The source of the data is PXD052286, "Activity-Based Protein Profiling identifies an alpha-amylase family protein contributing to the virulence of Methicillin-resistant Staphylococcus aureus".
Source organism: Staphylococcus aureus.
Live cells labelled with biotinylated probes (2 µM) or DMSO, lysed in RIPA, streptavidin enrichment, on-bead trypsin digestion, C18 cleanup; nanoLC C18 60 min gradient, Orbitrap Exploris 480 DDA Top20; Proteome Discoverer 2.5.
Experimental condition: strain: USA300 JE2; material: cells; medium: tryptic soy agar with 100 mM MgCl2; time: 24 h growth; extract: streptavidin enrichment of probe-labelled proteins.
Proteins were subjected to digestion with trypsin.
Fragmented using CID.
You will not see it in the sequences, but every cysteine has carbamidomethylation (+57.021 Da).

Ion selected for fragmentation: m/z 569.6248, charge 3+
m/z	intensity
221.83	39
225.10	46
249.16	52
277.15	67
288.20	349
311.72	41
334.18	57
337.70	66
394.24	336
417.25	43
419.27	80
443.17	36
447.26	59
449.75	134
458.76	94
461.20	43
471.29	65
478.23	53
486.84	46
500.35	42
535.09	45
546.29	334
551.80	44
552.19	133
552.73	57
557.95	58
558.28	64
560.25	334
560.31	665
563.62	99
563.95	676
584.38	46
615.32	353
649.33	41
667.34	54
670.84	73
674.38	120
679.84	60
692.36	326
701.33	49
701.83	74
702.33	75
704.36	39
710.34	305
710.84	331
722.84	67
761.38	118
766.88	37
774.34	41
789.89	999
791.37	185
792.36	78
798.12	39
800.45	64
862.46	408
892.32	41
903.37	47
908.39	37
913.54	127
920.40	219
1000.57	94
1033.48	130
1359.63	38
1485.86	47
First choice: KGYEPTDELKEEIR
Certainty: confident, 99%
PTMs: none
Formula: C74H119N19O27
Calculated mass: 1705.8523 Da
Precursor mass error: +0.2 ppm
Share of listed intensity explained: 59%
Bonds covered: 11 of 13
Labelled peaks:
y2 288.20
y3 417.25
y4 546.29
y5 674.38
y5++ 337.70
y6++ 394.24
y7++ 458.76
y10++ 615.32
y11++ 679.84
y12++ 761.38
y13++ 789.89
b4 478.23
b8 920.40
b9 1033.48
b12++ 710.34
b13++ 766.88
y7-H2O++ 449.75
y9-NH3++ 558.28
y11-H2O++ 670.84
b4-NH3 461.20
b8-NH3 903.37
b12-H2O++ 701.33
b12-NH3++ 701.83
precursor-H2O+++ 563.62
precursor-NH3+++ 563.95
b12-NH3++ isotope 702.33
b12++ isotope 710.84